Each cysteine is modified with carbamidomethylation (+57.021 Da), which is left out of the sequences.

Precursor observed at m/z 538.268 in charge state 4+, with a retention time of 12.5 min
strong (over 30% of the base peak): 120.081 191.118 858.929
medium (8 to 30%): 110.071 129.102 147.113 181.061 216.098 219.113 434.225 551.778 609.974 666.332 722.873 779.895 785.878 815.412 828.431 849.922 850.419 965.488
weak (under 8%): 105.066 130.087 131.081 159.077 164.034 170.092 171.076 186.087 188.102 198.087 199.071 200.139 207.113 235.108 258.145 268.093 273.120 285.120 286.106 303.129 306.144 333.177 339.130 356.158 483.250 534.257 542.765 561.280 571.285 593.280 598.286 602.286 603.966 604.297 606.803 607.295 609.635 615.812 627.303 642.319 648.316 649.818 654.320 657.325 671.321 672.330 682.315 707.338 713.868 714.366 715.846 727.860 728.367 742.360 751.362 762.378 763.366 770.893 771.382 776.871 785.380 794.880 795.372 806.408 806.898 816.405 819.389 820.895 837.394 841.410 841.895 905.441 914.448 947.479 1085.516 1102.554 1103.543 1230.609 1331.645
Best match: AFSQSANLTQHHRTHTGEK, very strong, 99%
Modified residues: none | Molecular formula: C90H140N32O30 | Calculated monoisotopic mass: 2149.0413 Da | Backbone bonds with an ion: 15 of 18 | Order not shown by the fragments: A1-F2, Q4-S5, G17-E18
Peaks accounted for: 120.081: Imm-F; 191.118: a2; 666.332: y11(2+); 779.895: y13(2+); 216.098: internal-SQ; 219.113: b2; 815.412: y14(2+); 850.419: b15-H2O(2+) iso1; 722.873: y12(2+); 965.488: y8; 129.102: y1-H2O; 849.922: b15-H2O(2+); 434.225: y4; 551.778: y9(2+); 110.071: Imm-H; 828.431: y7; 147.113: y1; 771.382: y13-NH3(2+); 657.325: y11-H2O(2+); 1102.554: y9; 483.250: y8(2+); 607.295: y10-NH3(2+); 131.081: internal-SA-CO; 130.087: y1-NH3; 770.893: y13-H2O(2+); 672.330: y6; 806.898: y14-NH3(2+); 333.177: y3; 615.812: y10(2+); 914.448: y16-NH3(2+); 159.077: internal-SA; 273.120: internal-SAN; 571.285: y5; 714.366: y12-NH3(2+); 713.868: y12-H2O(2+); 285.120: internal-SQS-H2O; 198.087: internal-SQ-H2O; 186.087: internal-AN; 207.113: internal-FS-CO; 606.803: y10-H2O(2+); 593.280: b11(2+); 303.129: internal-SQS; 306.144: b3; 1331.645: y11; 1230.609: y10; 806.408: y14-H2O(2+); 258.145: y2-H2O; 654.320: y6-H2O; 947.479: y8-H2O; 1085.516: y9-NH3; 188.102: internal-SQ-CO; 235.108: internal-FS

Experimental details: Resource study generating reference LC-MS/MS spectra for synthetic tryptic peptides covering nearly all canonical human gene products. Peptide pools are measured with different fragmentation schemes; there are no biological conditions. Fragmentation was done with HCD. Material: synthetic peptides.